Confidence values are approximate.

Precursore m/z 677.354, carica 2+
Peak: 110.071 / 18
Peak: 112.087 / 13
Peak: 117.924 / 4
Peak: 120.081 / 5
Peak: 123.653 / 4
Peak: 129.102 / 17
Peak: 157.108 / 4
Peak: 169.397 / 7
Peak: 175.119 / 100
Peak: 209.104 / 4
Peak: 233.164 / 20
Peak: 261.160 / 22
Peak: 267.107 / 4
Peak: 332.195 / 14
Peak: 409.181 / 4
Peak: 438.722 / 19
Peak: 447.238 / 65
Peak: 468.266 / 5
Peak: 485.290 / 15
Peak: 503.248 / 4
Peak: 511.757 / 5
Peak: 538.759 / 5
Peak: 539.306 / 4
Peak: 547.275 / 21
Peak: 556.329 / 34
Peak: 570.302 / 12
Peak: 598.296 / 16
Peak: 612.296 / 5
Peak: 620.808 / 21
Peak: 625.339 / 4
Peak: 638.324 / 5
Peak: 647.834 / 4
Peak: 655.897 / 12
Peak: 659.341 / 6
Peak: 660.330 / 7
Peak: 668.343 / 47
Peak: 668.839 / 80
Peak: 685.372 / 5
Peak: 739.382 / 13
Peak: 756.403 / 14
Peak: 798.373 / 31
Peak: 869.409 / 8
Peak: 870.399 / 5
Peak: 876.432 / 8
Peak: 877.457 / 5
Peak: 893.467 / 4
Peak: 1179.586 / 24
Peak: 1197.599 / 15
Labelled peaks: {"110.07": "imm H", "112.09": "imm R-NH3", "120.08": "imm F", "157.11": "y1-H2O", "175.12": "y1", "209.10": "internal HA", "233.16": "a2", "261.16": "b2", "267.11": "internal EH", "332.20": "b3", "409.18": "internal AEHA", "438.72": "y8-NH3++", "447.24": "y8++", "468.27": "y4-NH3", "485.29": "y4", "503.25": "b10-H2O++", "511.76": "y9++", "538.76": "y10-NH3++", "539.31": "y5-NH3", "547.28": "y10++", "556.33": "y5", "570.30": "a5", "598.30": "b5", "612.30": "y11-NH3++", "620.81": "y11++", "668.34": "precursor-H2O++", "668.84": "precursor-NH3++", "685.37": "y6", "739.38": "y7-NH3", "756.40": "y7", "798.37": "b7", "869.41": "b8", "876.43": "y8-NH3", "893.47": "y8", "1179.59": "b11"}
Top hit: LFAEHAEAPGRR - 0.99
Modified residues: none; Explained intensity: 88%; Cleavages seen: 9 of 11; Measured neutral mass: 1352.693 Da

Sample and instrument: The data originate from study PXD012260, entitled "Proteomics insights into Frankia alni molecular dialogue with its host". The sample was obtained from Frankia alni ACN14a. Sample conditions: strain: ACN14a. enzyme=trypsin. What were the spectra measured on? Q Exactive.